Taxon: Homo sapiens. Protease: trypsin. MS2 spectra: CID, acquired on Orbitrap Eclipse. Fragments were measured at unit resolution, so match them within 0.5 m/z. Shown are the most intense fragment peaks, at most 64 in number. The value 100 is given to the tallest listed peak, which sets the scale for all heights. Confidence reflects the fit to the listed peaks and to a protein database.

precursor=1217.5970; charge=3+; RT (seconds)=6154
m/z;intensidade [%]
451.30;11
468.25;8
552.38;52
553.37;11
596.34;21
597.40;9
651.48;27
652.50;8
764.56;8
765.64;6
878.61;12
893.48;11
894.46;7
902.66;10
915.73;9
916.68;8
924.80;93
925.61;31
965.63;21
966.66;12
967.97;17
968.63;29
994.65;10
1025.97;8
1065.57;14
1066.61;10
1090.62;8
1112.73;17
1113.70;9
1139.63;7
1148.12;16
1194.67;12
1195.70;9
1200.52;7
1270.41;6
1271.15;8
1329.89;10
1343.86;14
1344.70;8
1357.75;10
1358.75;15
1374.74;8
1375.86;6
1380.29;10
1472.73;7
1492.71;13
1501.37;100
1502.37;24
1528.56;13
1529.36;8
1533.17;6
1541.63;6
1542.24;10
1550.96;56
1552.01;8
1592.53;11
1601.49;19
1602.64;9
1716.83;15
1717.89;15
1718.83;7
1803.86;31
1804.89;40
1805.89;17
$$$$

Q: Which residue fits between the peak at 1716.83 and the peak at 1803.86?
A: The distance between the peaks is 87.03, which fits the residue mass of serine (S), 87.03.

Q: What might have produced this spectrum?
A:
#1 [TMTpro]-YQPSLTAEYDEDSPGGDFDFFSNLVTK[TMTpro] (prob. 99%)

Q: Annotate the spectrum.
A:
m/z 924.80: y14²⁺
m/z 552.38: y2
m/z 1804.89: b13 iso1
m/z 1803.86: b13
m/z 651.48: y3
m/z 596.34: b2
m/z 965.63: y6
m/z 1112.73: y7
m/z 967.97: y15²⁺
m/z 1716.83: b12
m/z 1717.89: b12 iso1
m/z 1343.86: b21²⁺
m/z 1065.57: b7 or b17²⁺
m/z 1528.56: y25²⁺
m/z 966.66: y6 iso1
m/z 1194.67: b8
m/z 878.61: y5
m/z 553.37: y2 iso1
m/z 893.48: b5 or b13-H2O²⁺
m/z 451.30: y1
m/z 1592.53: y26²⁺
m/z 902.66: b13²⁺
m/z 1357.75: b9
m/z 994.65: b6
m/z 1113.70: y7 iso1
m/z 597.40: b2 iso1
m/z 915.73: y14-H2O²⁺
m/z 1195.70: b8 iso1
m/z 1374.74: y9
m/z 1025.97: y16²⁺
m/z 764.56: y4
m/z 468.25: b1
m/z 652.50: y3 iso1
m/z 1472.73: b10
m/z 1270.41: b20²⁺
m/z 1375.86: y9 iso1

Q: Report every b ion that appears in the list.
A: b1, b2, b6, b8, b9, b10, b12, b13, b20 and b21.